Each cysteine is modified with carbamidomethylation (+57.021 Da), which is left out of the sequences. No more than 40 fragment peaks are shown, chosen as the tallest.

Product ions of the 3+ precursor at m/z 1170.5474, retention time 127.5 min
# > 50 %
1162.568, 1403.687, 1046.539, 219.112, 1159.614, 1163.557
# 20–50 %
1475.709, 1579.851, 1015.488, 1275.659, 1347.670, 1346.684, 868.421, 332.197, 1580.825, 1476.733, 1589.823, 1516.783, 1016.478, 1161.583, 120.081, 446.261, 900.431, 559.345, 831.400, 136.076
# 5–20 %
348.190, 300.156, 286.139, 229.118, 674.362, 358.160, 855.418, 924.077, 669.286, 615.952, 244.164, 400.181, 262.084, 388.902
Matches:
* DAVNMVEAGASEITEQEM[Oxidation]LEAIFFGHEEIQR (0.50)
* DAVNM[Oxidation]VEAGASEITEQEMLEAIFFGHEEIQR (0.35)
These differ only in where the modification sits.
Protein: Polyribonucleotide nucleotidyltransferase (pnp, Q99UJ8)
Protein positions: 184-214
Species: Staphylococcus aureus
Neutral mass: 3508.620 Da
Peak identities for the first candidate: y7 (868.421), y8 (1015.488), y9 (1162.568), y10 (1275.659), y11 (1346.684), y12 (1475.709), b3 (286.139), b4 (400.181), VEA internal (300.156), AIF internal (332.197), immonium F (120.081)

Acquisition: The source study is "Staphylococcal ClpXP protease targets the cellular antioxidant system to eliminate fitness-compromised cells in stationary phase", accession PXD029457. The sample under study is from Staphylococcus aureus. Enzymatic digestion was performed using trypsin. The instrument used was Orbitrap Fusion Lumos.